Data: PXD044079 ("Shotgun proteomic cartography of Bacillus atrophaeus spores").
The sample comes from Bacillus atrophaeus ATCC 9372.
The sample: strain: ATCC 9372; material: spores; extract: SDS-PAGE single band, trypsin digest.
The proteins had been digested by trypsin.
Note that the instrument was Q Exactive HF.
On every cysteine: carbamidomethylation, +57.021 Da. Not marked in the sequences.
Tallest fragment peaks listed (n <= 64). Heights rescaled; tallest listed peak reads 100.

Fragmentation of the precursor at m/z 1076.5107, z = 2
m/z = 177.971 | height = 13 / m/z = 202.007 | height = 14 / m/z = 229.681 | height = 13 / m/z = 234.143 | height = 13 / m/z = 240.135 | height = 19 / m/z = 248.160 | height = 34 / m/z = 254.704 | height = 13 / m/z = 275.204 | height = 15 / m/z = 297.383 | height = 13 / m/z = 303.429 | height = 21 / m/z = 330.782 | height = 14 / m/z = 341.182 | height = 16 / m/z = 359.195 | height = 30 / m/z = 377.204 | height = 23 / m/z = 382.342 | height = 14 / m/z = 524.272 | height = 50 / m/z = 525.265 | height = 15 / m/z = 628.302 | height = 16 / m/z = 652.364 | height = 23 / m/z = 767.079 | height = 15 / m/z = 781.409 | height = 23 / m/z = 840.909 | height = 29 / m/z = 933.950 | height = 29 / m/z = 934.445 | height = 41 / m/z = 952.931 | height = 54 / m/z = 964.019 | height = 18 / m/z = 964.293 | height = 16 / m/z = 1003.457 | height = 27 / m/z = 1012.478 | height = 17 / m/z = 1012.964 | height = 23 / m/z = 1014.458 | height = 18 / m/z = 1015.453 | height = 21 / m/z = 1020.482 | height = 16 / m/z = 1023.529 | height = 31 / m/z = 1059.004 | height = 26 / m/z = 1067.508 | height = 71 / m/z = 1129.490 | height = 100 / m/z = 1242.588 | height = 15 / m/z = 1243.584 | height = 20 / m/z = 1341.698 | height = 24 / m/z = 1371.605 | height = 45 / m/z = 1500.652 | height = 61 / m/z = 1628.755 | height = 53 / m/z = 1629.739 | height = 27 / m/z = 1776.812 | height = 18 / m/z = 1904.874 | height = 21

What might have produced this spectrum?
{"AVDADRAWEDLEEKFETK": "99%"}

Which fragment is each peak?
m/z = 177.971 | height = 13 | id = n/a / m/z = 202.007 | height = 14 | id = n/a / m/z = 229.681 | height = 13 | id = n/a / m/z = 234.143 | height = 13 | id = n/a / m/z = 240.135 | height = 19 | id = n/a / m/z = 248.160 | height = 34 | id = y2 / m/z = 254.704 | height = 13 | id = n/a / m/z = 275.204 | height = 15 | id = n/a / m/z = 297.383 | height = 13 | id = n/a / m/z = 303.429 | height = 21 | id = n/a / m/z = 330.782 | height = 14 | id = n/a / m/z = 341.182 | height = 16 | id = n/a / m/z = 359.195 | height = 30 | id = y3-H2O / m/z = 377.204 | height = 23 | id = y3 / m/z = 382.342 | height = 14 | id = n/a / m/z = 524.272 | height = 50 | id = y4 / m/z = 525.265 | height = 15 | id = n/a / m/z = 628.302 | height = 16 | id = b6 / m/z = 652.364 | height = 23 | id = y5 / m/z = 767.079 | height = 15 | id = n/a / m/z = 781.409 | height = 23 | id = y6 / m/z = 840.909 | height = 29 | id = y13(2+) / m/z = 933.950 | height = 29 | id = y15(2+) / m/z = 934.445 | height = 41 | id = y15(2+) 13C / m/z = 952.931 | height = 54 | id = b16(2+) / m/z = 964.019 | height = 18 | id = n/a / m/z = 964.293 | height = 16 | id = n/a / m/z = 1003.457 | height = 27 | id = b17(2+) / m/z = 1012.478 | height = 17 | id = n/a / m/z = 1012.964 | height = 23 | id = n/a / m/z = 1014.458 | height = 18 | id = b9 / m/z = 1015.453 | height = 21 | id = b9 13C / m/z = 1020.482 | height = 16 | id = n/a / m/z = 1023.529 | height = 31 | id = y8 / m/z = 1059.004 | height = 26 | id = n/a / m/z = 1067.508 | height = 71 | id = parent-H2O(2+) / m/z = 1129.490 | height = 100 | id = b10 / m/z = 1242.588 | height = 15 | id = b11 / m/z = 1243.584 | height = 20 | id = b11 13C / m/z = 1341.698 | height = 24 | id = n/a / m/z = 1371.605 | height = 45 | id = b12 / m/z = 1500.652 | height = 61 | id = b13 / m/z = 1628.755 | height = 53 | id = b14 / m/z = 1629.739 | height = 27 | id = n/a / m/z = 1776.812 | height = 18 | id = n/a / m/z = 1904.874 | height = 21 | id = b16

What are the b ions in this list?
b6, b9, b10, b11, b12, b13, b14, b16 and b17.

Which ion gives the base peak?
m/z 1129.490 is assigned as b10, that is, the first 10 residues (AVDADRAWED), charge 1+.

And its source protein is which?
30S ribosomal protein S1 (rpsA, A0ABN3ZBF6), residues 85 to 102.

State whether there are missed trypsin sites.
missed=2; after R6 and K14.